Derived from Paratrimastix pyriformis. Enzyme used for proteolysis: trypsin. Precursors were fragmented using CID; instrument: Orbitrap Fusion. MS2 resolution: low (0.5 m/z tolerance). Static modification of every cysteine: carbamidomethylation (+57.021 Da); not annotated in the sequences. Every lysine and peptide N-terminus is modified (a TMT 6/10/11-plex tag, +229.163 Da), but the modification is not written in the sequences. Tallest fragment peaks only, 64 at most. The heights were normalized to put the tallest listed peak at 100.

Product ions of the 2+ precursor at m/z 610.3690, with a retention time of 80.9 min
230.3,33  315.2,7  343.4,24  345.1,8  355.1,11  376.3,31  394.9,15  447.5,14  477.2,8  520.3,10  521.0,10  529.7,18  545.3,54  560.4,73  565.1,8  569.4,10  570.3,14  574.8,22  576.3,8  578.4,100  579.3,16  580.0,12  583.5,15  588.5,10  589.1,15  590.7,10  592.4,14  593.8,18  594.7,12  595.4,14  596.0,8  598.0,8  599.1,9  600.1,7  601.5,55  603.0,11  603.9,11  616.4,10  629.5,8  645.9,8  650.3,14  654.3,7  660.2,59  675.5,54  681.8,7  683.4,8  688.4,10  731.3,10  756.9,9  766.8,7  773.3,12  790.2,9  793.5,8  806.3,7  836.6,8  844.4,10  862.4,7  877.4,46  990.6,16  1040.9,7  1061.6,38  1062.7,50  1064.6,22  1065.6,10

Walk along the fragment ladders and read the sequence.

With a charge of 2+, the precursor at m/z 610.3690 amounts to 1218.723 Da as a neutral molecule.

y-ion ladder, read starting at the C-terminus, from H2O plus a proton (19.018):
y1 376.3: +357.3 = K(+229.16)
y2 447.5: +71.2 = A
y3 560.4: +112.9 = L/I
y4 675.5: +115.1 = D
y6 877.4: +201.9 = maybe A + M, or D + S, or T + T; order not shown
From the last y ion up to MH+: 342.3 = L/I with the terminal +229.16

Series: b; read from: N-terminus; start: a proton (1.007):
b1 343.4: +342.4 = L/I with the terminal +229.16
b3 545.3: +201.9 = maybe A + M, or D + S, or T + T; order not shown
b4 660.2: +114.9 = D
b5 773.3: +113.1 = L/I
b6 844.4: +71.1 = A
What remains between the final b ion and the whole peptide (MH+, less water)? 357.3 = K(+229.16)

From these steps alone: L[201.9 Da]DLAK. L is written for L/I.

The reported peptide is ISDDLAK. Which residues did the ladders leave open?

SD weighs 202.059, for the gap of 201.9.
The peptide's calculated mass is 1218.723 Da.

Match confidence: near certain, 99%
Explained peaks:
315.2: a1
343.4: b1
376.3: y1
447.5: y2
545.3: b3
560.4: y3
601.5: prec-18^2+
660.2: b4
675.5: y4
773.3: b5
844.4: b6
877.4: y6